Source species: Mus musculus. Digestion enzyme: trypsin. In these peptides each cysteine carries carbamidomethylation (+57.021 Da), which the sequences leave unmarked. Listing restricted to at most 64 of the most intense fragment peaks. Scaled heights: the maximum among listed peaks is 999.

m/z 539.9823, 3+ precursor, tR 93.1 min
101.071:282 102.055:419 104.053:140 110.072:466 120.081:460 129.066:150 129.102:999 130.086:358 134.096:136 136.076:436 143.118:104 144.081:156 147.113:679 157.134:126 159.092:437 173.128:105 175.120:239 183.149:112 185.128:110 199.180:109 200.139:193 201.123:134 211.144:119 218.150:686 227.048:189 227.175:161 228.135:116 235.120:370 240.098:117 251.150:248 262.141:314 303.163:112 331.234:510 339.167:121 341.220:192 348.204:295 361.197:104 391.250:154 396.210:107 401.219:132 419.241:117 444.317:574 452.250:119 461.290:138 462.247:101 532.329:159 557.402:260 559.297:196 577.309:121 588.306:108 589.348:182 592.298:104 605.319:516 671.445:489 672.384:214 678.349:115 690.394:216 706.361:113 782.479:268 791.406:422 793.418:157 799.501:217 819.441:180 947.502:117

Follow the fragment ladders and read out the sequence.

The precursor at m/z 539.9823, charge 3+, has a neutral mass of 1616.925 Da.

y ladder, starting at 19.018 for water plus a proton, read from the C-terminus:
y1 147.113: +128.095 = K
y2 218.150: +71.037 = A
y3 331.234: +113.084 = L/I
y4 444.317: +113.083 = L/I
y5 557.402: +113.085 = L/I
y6 671.445: +114.043 = N
y7 799.501: +128.056 = Q
Delta mass, final y ion to intact peptide (MH+): 818.43 = a gap of unknown composition

b series | from N-terminus | start H+ (1.007):
b2 211.144: +210.137 = a gap, perhaps L/I + P
b3 348.204: +137.060 = H
b4 461.290: +113.086 = L/I
b5 532.329: +71.039 = A
b6 589.348: +57.019 = G
b7 690.394: +101.046 = T
b8 819.441: +129.047 = E
b9 947.502: +128.061 = Q

From these steps alone: [gap 210.137]HLAGTEQNLLLAK. Any L could be I.

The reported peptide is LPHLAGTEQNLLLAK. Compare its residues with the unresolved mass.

210.137: LP, 210.137 by calculation
Peptide mass: 1616.925 Da (calculated).

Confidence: secure
Ions assigned: y1-H2O 129.102, y2 218.150, y1 147.113, y4 444.317, y3 331.234, y6 671.445, immonium H 110.072, immonium E 102.055, internal-PH 235.120, y1-NH3 130.086, b3 348.204, immonium Q 101.071, y7-NH3 782.479, y5 557.402, internal-HL 251.150, y7 799.501, b7 690.394, b7-H2O 672.384, y2-H2O 200.139, internal-NLL 341.220, b6 589.348, b8 819.441, internal-LL 227.175, b5 532.329, internal-AG 129.066, b4 461.290, y2-NH3 201.123, b8-H2O++ 401.219, internal-LA-CO 157.134, internal-PHLAGT 577.309, b2 211.144, b9 947.502, internal-PHLA 419.241, internal-NL 228.135, a2 183.149, internal-LA 185.128, internal-LL-CO 199.180